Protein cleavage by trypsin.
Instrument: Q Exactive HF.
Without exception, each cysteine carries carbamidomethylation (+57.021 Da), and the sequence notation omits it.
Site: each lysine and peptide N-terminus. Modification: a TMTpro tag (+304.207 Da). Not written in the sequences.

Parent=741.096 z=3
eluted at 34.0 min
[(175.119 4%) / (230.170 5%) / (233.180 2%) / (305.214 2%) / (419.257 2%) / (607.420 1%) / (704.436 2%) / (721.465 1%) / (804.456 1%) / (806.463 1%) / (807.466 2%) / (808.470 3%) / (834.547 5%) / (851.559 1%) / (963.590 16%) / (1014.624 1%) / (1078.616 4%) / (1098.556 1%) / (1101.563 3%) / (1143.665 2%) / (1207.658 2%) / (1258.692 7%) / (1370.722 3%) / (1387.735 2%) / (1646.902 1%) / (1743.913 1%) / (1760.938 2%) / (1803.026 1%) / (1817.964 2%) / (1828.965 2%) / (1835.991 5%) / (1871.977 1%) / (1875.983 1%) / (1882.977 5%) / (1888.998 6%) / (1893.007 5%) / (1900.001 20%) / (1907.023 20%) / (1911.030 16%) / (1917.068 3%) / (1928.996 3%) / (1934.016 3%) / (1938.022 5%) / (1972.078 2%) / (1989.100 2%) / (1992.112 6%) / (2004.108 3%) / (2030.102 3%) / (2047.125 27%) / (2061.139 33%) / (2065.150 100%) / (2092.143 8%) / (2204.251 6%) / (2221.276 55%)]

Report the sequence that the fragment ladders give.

Neutral mass 2220.266 Da (precursor m/z 741.096, 3+).

y ions: C-terminus first, starting mass water plus a proton (19.018):
y1 175.119: +156.101 = R
y2 607.420: +432.301 = K(+304.21)
y3 721.465: +114.045 = N
y4 834.547: +113.082 = L/I
y5 963.590: +129.043 = E
y6 1078.616: +115.026 = D
y7 1207.658: +129.042 = E
y8 1370.722: +163.064 = Y
y9 1803.026: +432.304 = K(+304.21)
Step from the final y ion to the whole peptide (MH+): 418.25 = N with the terminal +304.21

In the b series, reading runs from the N-terminus and begins at a proton (1.007):
b1 419.257: +418.250 = N with the terminal +304.21
b2 851.559: +432.302 = K(+304.21)
b3 1014.624: +163.065 = Y
b4 1143.665: +129.041 = E
b5 1258.692: +115.027 = D
b6 1387.735: +129.043 = E

Peptide match NKYEDEINKR; calc. mass 2220.268 Da. Note that the steps do not separate L from I.

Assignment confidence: near certain, 99%
Marked peaks: y1 175.119, y2 607.420, y3 721.465, y4 834.547, y5 963.590, y6 1078.616, y7 1207.658, y8 1370.722, y9 1803.026, b1 419.257, b2 851.559, b3 1014.624, b4 1143.665, b5 1258.692, b6 1387.735, y3-17 704.436, prec 2221.276, tag ion 305.214